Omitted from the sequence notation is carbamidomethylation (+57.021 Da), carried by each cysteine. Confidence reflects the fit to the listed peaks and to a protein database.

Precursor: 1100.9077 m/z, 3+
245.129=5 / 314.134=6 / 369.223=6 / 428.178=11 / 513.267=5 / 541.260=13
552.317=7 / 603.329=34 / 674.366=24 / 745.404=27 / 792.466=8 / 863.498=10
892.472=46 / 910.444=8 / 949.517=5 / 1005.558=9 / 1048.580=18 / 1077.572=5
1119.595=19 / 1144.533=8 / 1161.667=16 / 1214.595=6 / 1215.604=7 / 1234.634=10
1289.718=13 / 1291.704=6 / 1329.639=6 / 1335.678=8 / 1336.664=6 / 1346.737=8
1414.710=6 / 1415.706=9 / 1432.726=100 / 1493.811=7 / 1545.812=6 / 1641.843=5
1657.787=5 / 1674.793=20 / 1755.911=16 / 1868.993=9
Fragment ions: 603.329 y5, 674.366 y6 +A, 745.404 y7 +A, 892.472 y8 +F, 1005.558 y9 +L, 1119.595 y10 +N, 1234.634 y11 +D, 1335.678 y12 +T, 1432.726 y13 +P, 1545.812 y14 +I, 792.466 b7, 863.498 b8 +A, 1048.580 b10 +GQ, 1161.667 b11 +I, 1289.718 b12 +Q, 1346.737 b13 +G, 1493.811 b14 +F, 1755.911 b16 +FD, 1868.993 b17 +I, 245.129 y4-NH3++, 1414.710 y13-H2O, 1415.706 y13-NH3, 314.134 int(PTD), 428.178 int(PTDN), 541.260 int(PTDNL)
Possible identities:
* VLTLDLHAGQIQGFFDIPTDNLFAAPVMTR	0.99
Backbone bonds with an ion: 17 of 29
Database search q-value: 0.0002
Measured neutral mass: 3299.701 Da

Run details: Taxonomy: Hyphomicrobium sp. MC8b. Sample conditions: strain: MC8b; material: cells; medium: mineral minimal medium; time: exponential phase; genome: PRJEB40967. Protease used: trypsin. MS/MS acquired on Q Exactive HF.